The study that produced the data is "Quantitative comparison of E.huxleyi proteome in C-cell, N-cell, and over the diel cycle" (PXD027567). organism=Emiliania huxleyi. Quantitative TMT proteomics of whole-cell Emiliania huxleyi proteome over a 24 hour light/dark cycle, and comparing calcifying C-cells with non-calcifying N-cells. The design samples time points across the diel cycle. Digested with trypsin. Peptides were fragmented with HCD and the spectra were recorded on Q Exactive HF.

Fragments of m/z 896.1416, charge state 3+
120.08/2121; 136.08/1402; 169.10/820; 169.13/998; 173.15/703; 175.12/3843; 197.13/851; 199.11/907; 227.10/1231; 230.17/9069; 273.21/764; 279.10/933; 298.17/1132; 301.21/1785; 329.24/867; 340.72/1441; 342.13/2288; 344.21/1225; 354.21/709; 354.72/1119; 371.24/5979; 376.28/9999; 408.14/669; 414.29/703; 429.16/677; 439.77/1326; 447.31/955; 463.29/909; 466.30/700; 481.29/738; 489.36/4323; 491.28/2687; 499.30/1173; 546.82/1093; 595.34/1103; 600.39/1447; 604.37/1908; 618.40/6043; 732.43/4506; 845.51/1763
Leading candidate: [TMT6plex]-NFLQLLQSPEDVAEC[Carbamidomethyl]TLQPVR (confidence 0.90)
PTMs: a TMT 6/10/11-plex tag on the N-terminus and carbamidomethylation on C15; Precursor mass error: +1.1 ppm; Neutral mass: 2685.403 Da; Order taken from the database: L6-L17, P19-V20
Fragment assignments: 230.17 intact tag | 371.24 y(3)+ | 732.43 b(4)+ | 175.12 y(1)+ | 491.28 b(2)+ | 342.13 PED internal | 120.08 F immonium | 604.37 b(3)+ | 845.51 b(5)+ | 344.21 b(1)+ | 499.30 y(4)+ | 463.29 a(2)+ | 481.29 y(4)-H2O+ | 354.21 y(3)-NH3+ | 429.16 SPED internal